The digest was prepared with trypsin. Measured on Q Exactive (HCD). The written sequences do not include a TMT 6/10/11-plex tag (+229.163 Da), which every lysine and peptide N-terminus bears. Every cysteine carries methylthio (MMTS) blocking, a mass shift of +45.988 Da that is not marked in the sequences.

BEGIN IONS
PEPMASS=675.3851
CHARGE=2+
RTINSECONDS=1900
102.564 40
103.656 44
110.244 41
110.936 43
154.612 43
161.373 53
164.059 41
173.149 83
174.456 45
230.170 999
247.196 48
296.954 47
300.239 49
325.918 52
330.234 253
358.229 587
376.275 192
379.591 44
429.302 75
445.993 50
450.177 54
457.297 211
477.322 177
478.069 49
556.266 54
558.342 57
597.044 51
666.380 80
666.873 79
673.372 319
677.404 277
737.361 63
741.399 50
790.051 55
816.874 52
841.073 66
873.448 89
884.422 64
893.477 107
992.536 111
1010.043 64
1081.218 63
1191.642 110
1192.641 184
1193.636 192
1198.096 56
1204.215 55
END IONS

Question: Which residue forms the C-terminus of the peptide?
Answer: K (lysine).

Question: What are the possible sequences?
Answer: QVTDAETK
Confidence: strong, 90%

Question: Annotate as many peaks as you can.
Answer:
whole tag 230.170
a1 330.234
b1 358.229
y1 376.275
a2 429.302
b2 457.297
y2 477.322
b3 558.342
p-H2O^2 666.380
p-NH3^2 666.873
b4 673.372
y4 677.404
b6 873.448
y6 893.477
y7 992.536

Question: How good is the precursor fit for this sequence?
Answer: Calculated m/z 675.3875 implies an error of -3.5 ppm.

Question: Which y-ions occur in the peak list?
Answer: y1, y2, y4, y6 and y7.

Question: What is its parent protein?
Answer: Mitotic checkpoint protein BUB3 (BUB3, G1TDQ3), residues 315 to 322.